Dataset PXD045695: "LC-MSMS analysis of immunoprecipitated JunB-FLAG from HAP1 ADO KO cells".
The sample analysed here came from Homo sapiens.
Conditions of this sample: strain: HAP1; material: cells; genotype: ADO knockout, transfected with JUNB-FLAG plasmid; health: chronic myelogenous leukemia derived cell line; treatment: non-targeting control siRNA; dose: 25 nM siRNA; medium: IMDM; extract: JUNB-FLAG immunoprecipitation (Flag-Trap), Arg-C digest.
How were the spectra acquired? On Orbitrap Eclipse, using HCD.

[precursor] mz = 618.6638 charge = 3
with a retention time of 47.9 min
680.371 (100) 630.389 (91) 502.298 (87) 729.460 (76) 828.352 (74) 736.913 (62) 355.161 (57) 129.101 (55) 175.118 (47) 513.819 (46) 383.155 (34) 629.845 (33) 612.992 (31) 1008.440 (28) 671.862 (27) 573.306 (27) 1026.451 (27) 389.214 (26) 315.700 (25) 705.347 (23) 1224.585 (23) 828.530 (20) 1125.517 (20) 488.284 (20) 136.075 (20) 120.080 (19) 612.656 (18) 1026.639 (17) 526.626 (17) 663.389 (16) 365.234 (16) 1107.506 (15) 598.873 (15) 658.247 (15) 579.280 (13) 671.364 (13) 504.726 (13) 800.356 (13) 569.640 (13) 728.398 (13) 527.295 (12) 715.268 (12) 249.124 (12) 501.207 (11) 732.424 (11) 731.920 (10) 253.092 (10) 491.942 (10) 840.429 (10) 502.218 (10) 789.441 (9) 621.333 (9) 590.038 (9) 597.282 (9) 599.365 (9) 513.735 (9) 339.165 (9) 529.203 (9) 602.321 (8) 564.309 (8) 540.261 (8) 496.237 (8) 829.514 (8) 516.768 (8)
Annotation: 175.118 [y1 +R], 389.214 [y3 +VD], 502.298 [y4 +L], 630.389 [y5 +K], 315.700 [y5^2], 729.460 [y6 +V], 365.234 [y6^2], 828.530 [y7 +V], 1026.639 [y9 +PT], 513.819 [y9^2], 598.873 [y11^2 +GL], 663.389 [y12^2 +E], 731.920 [y13^2 +H], 488.284 [y13^3], 789.441 [y14^2 +D], 526.626 [y14^3], 569.640 [y15^3 +E], 529.203 [b4], 658.247 [b5 +E], 715.268 [b6 +G], 828.352 [b7 +L], 1026.451 [b9 +PT], 513.735 [b9^2], 1125.517 [b10 +V], 1224.585 [b11 +V], 840.429 [b15^2], 1008.440 [b9-H2O], 504.726 [b9-H2O^2], 1107.506 [b10-H2O], 249.124 [a2], 501.207 [a4], 800.356 [a7], 612.656 [prec-H2O^3], 612.992 [prec-NH3^3], 253.092 [internal DH], 120.080 [imm F], 732.424 [y13^2 M+1]
Ranked matches:
1. FEDHEGLPTVVKLVDR (prob. 99%)
Formula: C83H132N22O26; Theoretical neutral mass: 1852.9683 Da; Matched intensity: 61%; Protein: Cysteine--tRNA ligase, cytoplasmic (CARS1, P49589); Residues: 629-644; Precursor neutral mass: 1852.970 Da; Order taken from the database: P8-T9, V14-D15